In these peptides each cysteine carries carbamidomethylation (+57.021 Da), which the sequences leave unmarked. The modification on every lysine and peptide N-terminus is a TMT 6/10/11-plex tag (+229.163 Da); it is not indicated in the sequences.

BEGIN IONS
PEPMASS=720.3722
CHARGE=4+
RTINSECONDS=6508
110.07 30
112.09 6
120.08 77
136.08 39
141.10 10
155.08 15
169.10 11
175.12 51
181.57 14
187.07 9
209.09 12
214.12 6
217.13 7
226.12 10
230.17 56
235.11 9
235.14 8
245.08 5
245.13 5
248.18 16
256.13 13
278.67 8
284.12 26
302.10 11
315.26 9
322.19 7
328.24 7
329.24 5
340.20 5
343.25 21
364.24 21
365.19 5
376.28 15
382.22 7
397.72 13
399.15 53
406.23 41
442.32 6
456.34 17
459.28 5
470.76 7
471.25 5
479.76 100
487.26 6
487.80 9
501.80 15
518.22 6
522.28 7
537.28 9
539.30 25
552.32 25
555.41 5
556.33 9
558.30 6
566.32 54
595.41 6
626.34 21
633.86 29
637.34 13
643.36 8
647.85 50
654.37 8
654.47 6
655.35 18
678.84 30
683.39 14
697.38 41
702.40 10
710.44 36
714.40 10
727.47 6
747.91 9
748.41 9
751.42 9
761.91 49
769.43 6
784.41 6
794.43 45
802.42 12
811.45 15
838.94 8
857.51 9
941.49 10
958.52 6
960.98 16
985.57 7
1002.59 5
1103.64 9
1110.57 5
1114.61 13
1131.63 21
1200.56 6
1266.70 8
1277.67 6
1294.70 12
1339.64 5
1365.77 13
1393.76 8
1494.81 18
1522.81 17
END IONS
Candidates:
1) LIRDFQEYVEPGEDFPASPQRR (confidence 99%)
Elemental formula: C126[13C]4H197N34[15N]O39
Monoisotopic mass: 2877.4612 Da
Precursor error: -0.5 ppm
Bonds covered: 17 of 21
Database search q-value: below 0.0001
Taxon: Mus musculus
Neutral mass: 2877.460 Da
Identified fragments:
112.09  immonium R-NH3
120.08  immonium F
136.08  immonium Y
141.10  int. PA-CO
155.08  int. PG
169.10  int. PA
175.12  y1
187.07  int. GE
217.13  int. FP-CO
226.12  int. PQ
230.17  tag ion
245.08  int. ED
245.13  int. FP
256.13  int. PAS
278.67  y4^2
284.12  int. EPG
302.10  int. GED
315.26  a1
322.19  y5^2
343.25  b1
364.24  b4^2
382.22  int. PQR
397.72  y7-NH3^2
399.15  int. PGED
406.23  y7^2
456.34  b2
459.28  y3
470.76  y8-H2O^2
471.25  y8-NH3^2
479.76  y8^2
501.80  b6^2
537.28  y9^2
539.30  y4-NH3
556.33  y4
566.32  b7^2
595.41  b3-NH3
626.34  y5-NH3
637.34  int. PASPQR
643.36  y5
647.85  b8^2
678.84  y12^2
697.38  b9^2
710.44  b4-NH3
714.40  y6
727.47  b4
761.91  b10^2
794.43  y7-NH3
811.45  y7
838.94  b12^2
857.51  b5-NH3
941.49  y8-NH3
958.52  y8
960.98  b14^2
985.57  b6-NH3
1002.59  b6
1103.64  a7
1114.61  b7-NH3
1131.63  b7
1266.70  a8
1277.67  b8-NH3
1294.70  b8
1339.64  y12-NH3
1365.77  a9
1393.76  b9
1494.81  a10
1522.81  b10

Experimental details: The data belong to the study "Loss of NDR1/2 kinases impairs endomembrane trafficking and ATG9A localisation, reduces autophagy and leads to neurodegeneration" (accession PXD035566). The sample is from Mus musculus. Sample conditions: strain: C57BL/6J background; material: hippocampus; time: postnatal day 20; extract: total proteome (phospho-enrichment flow-through), high-pH reversed-phase fraction; tmt mix: 5 control and 5 Ndr1/2 double knockout hippocampi; fraction: high-pH fraction 4. Proteins were cut into peptides with trypsin. How were the spectra acquired? On Orbitrap Eclipse, using HCD.